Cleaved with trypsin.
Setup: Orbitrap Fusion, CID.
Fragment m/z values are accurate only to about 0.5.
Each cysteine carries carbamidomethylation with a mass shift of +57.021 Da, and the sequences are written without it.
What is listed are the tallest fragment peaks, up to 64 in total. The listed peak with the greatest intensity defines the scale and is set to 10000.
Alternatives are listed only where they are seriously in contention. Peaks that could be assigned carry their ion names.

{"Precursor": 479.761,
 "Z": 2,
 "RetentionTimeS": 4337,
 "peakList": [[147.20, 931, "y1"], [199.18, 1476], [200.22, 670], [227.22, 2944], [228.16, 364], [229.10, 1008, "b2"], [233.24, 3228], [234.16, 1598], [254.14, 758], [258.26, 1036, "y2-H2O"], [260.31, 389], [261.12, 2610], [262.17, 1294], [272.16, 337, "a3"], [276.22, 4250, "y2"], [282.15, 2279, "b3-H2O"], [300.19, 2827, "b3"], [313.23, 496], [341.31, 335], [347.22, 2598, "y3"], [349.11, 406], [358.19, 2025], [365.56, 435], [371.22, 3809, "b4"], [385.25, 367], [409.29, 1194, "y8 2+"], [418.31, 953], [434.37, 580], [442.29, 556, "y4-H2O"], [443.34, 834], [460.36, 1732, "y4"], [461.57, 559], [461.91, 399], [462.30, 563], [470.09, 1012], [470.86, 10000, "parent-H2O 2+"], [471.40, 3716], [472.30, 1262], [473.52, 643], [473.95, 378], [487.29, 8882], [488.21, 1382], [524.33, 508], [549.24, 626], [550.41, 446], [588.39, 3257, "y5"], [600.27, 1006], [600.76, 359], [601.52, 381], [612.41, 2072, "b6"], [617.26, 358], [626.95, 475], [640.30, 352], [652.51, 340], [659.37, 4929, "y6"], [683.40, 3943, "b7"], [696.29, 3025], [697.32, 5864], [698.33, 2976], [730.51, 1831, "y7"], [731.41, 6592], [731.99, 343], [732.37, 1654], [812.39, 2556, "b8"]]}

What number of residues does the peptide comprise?
Residue count: 9.

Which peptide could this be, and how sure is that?
* [Formyl]-LSAAQLAEK | 90%

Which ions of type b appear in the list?
b2, b3, b4, b6, b7 and b8.

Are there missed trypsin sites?
Count: 0.

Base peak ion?
m/z 470.86 = parent-H2O 2+; the whole peptide after loss of water.